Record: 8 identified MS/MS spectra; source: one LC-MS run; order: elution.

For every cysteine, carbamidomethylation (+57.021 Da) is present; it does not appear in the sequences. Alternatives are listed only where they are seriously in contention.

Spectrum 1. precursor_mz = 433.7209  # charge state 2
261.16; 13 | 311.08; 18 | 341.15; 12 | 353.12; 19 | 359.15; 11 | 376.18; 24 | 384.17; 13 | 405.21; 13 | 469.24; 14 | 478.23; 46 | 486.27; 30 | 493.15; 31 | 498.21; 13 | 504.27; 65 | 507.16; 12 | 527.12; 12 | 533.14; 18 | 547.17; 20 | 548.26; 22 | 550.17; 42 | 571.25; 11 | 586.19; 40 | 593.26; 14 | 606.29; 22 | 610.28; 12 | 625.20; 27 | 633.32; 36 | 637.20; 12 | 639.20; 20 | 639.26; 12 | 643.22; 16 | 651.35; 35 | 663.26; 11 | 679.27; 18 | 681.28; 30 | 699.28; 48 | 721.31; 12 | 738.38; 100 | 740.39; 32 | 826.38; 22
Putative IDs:
1. GASFKDNK (prob. 99%)
Elemental formula: C37H59N11O13
Theoretical neutral mass: 865.4294 Da
Bond coverage: 6 of 7
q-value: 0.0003
Neutral mass: 865.427 Da
Fragment annotation: 261.16 -> y2; 359.15 -> y3-17; 376.18 -> y3; 405.21 -> y7^2; 478.23 -> int. SFKD; 486.27 -> y4-18; 504.27 -> y4; 606.29 -> b6; 651.35 -> y5; 738.38 -> y6

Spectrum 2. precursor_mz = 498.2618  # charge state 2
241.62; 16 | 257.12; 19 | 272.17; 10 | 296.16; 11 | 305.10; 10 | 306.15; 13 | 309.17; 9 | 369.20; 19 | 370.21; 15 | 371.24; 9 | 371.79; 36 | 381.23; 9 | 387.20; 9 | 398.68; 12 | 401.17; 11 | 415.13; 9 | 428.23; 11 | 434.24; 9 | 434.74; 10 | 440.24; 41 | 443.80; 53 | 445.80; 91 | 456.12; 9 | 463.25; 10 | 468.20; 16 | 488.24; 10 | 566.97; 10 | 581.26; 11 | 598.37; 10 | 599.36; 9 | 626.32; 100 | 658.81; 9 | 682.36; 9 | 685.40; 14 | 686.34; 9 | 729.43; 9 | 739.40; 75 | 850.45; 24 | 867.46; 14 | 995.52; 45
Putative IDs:
1. AGQIWAHGR (prob. 99%)
Elemental formula: C44H66N16O11
Theoretical neutral mass: 994.5097 Da
Bond coverage: 5 of 8
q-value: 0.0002
Neutral mass: 994.509 Da
Fragment annotation: 257.12 -> b3; 369.20 -> y3; 370.21 -> b4; 428.23 -> int. QIW; 434.24 -> y7^2; 440.24 -> y4; 626.32 -> y5; 739.40 -> y6; 867.46 -> y7; 995.52 -> precursor

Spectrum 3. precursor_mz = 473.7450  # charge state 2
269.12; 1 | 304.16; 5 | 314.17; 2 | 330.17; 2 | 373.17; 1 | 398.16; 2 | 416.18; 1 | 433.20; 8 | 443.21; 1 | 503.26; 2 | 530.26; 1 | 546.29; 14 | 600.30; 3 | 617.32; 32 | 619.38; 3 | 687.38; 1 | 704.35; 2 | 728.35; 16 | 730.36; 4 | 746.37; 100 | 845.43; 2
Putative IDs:
1. TVEALEER (prob. 99%)
Elemental formula: C39H67N11O16
Theoretical neutral mass: 945.4767 Da
Bond coverage: 6 of 7
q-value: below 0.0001
Neutral mass: 945.475 Da
Fragment annotation: 304.16 -> y2; 314.17 -> int. EAL; 330.17 -> b3; 416.18 -> y3-17; 433.20 -> y3; 443.21 -> int. EALE; 546.29 -> y4; 617.32 -> y5; 728.35 -> y6-18; 746.37 -> y6; 845.43 -> y7

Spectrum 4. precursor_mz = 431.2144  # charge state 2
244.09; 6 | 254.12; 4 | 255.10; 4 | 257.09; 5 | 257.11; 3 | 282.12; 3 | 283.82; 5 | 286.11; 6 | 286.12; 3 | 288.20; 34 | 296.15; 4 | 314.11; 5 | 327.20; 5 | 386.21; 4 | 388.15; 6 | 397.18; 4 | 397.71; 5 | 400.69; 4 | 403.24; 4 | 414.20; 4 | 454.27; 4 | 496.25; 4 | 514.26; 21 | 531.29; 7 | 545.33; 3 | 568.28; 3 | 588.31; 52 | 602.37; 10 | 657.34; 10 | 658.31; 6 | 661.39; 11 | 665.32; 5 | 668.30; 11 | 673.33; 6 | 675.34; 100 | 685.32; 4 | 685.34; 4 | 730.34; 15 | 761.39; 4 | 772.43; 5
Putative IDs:
1. WSGQDLR (prob. 99%)
Elemental formula: C37H56N12O12
Theoretical neutral mass: 860.4141 Da
Bond coverage: 5 of 6
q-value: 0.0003
Neutral mass: 860.414 Da
Fragment annotation: 244.09 -> int. QD; 288.20 -> y2; 386.21 -> y3-17; 403.24 -> y3; 414.20 -> int. GQDL; 514.26 -> y4-17; 531.29 -> y4; 588.31 -> y5; 657.34 -> y6-18; 658.31 -> y6-17; 675.34 -> y6

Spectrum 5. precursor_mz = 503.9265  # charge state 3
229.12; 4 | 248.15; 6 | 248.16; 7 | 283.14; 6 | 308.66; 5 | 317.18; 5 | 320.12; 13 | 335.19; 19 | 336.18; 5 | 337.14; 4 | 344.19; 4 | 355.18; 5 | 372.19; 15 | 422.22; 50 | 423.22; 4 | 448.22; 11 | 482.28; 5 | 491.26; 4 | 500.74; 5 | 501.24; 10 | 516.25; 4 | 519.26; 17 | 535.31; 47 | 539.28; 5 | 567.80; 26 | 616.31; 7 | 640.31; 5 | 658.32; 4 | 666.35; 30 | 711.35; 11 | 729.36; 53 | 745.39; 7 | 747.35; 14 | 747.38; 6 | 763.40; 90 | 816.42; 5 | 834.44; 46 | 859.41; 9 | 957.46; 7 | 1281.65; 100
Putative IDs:
1. EVFGDKAPMISSTK (prob. 99%)
Elemental formula: C66H108N16O22S
Theoretical neutral mass: 1508.7545 Da
Bond coverage: 10 of 13
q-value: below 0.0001
Neutral mass: 1508.758 Da
Fragment annotation: 229.12 -> b2; 248.16 -> y2; 317.18 -> y3-18; 320.12 -> int. FGD; 335.19 -> y3; 372.19 -> int. GDKA; 422.22 -> y4; 448.22 -> int. FGDK; 516.25 -> int. PMISS; 535.31 -> y5; 539.28 -> y10^2; 567.80 -> y11^2; 658.32 -> b6-18; 666.35 -> y6; 729.36 -> b7-18; 745.39 -> y7-18; 763.40 -> y7; 816.42 -> y8-18; 834.44 -> y8; 957.46 -> b9-18; 1281.65 -> y12

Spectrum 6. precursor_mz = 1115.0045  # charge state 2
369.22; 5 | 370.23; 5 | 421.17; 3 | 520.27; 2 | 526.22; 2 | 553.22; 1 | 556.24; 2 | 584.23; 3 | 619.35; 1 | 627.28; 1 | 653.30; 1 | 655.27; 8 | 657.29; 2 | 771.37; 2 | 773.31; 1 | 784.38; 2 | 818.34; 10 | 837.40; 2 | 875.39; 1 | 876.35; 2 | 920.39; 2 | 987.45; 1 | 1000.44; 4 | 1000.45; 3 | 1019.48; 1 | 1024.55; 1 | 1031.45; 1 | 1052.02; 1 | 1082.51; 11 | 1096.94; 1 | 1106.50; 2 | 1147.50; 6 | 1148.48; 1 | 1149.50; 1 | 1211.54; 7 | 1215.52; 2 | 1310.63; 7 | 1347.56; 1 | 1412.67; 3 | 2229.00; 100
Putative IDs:
1. AEGYYAYTVEPDVTEGDPPR (prob. 90%)
Elemental formula: C99H141N23O36
Theoretical neutral mass: 2227.9910 Da
Bond coverage: 9 of 19
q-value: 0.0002
Neutral mass: 2227.994 Da
Fragment annotation: 369.22 -> y3; 421.17 -> b4; 556.24 -> a5; 584.23 -> b5; 627.28 -> a6; 655.27 -> b6; 771.37 -> y7; 818.34 -> b7; 1000.44 -> b9-18; 1082.51 -> y10; 1106.50 -> precursor-17^2; 1147.50 -> b10; 1211.54 -> y11; 1310.63 -> y12; 2229.00 -> precursor

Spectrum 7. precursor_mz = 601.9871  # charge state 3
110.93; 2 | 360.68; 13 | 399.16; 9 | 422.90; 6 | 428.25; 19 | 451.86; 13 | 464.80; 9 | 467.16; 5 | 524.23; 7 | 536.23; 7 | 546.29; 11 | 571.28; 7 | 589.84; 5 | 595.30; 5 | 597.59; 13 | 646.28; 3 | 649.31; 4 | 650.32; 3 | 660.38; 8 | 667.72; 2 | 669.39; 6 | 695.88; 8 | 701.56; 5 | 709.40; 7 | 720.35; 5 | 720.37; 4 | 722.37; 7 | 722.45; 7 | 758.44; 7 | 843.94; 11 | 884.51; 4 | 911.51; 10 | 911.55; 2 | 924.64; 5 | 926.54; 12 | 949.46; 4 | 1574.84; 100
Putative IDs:
1. TQPWDHIAPVLDVGQK (prob. 90%)
Elemental formula: C82H126N22O24
Theoretical neutral mass: 1802.9315 Da
Bond coverage: 5 of 15
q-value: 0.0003
Neutral mass: 1802.939 Da
Fragment annotation: 428.25 -> y8^2; 546.29 -> y5; 720.35 -> int. PWDHIA; 758.44 -> y7; 926.54 -> y9; 949.46 -> b8; 1574.84 -> y14

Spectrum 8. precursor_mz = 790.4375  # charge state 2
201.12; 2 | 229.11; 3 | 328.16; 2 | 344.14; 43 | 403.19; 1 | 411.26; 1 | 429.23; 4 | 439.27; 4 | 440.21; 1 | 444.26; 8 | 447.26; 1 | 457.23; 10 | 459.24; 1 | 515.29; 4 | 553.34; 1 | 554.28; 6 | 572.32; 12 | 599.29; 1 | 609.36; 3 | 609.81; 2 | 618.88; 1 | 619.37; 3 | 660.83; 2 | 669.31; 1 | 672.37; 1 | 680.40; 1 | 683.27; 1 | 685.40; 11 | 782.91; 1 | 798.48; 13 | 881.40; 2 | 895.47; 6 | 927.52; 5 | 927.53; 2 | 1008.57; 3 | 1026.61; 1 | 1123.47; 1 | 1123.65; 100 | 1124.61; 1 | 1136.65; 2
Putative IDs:
1. DLDIPVEIIGAPTAR (prob. 99%)
Elemental formula: C70H118N18O23
Theoretical neutral mass: 1578.8617 Da
Bond coverage: 10 of 14
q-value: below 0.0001
Neutral mass: 1578.860 Da
Fragment annotation: 201.12 -> a2; 229.11 -> b2; 344.14 -> b3; 429.23 -> a4; 444.26 -> y4; 457.23 -> b4; 515.29 -> y5; 554.28 -> b5; 572.32 -> y6; 609.36 -> int. PVEIIG; 618.88 -> y12^2; 685.40 -> y7; 798.48 -> y8; 895.47 -> b8; 927.53 -> y9; 1008.57 -> b9; 1026.61 -> y10; 1123.65 -> y11

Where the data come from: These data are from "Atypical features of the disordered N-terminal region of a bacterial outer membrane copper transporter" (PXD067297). Source organism: Caulobacter vibrioides NA1000. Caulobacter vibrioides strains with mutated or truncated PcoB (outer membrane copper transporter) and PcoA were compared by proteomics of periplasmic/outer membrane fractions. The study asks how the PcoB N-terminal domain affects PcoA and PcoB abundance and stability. Experimental condition: strain: NA1000; medium: PYE. Proteins were subjected to digestion with trypsin. Data acquired on timsTOF Pro.